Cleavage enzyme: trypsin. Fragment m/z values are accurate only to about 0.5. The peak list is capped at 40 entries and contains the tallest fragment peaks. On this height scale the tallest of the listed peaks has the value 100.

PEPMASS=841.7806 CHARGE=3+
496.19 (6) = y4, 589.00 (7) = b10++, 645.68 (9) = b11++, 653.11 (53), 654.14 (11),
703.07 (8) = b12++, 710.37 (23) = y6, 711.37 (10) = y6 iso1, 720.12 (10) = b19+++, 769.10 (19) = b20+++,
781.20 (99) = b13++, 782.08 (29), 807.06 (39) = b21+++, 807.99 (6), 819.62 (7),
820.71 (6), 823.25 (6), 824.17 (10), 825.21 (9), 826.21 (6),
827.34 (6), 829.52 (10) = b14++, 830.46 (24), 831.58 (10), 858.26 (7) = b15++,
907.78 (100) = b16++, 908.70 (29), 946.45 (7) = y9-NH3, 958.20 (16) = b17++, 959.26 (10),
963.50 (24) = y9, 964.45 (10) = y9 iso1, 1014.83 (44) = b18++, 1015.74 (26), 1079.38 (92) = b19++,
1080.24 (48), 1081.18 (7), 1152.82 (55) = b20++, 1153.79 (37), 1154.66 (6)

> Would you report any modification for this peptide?
None.

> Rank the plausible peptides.
RLTYEVTEIALDRPGVTLEFNS
Estimated probability: 0.99

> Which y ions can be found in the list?
y4, y6 and y9.

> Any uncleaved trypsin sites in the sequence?
1 (after R1).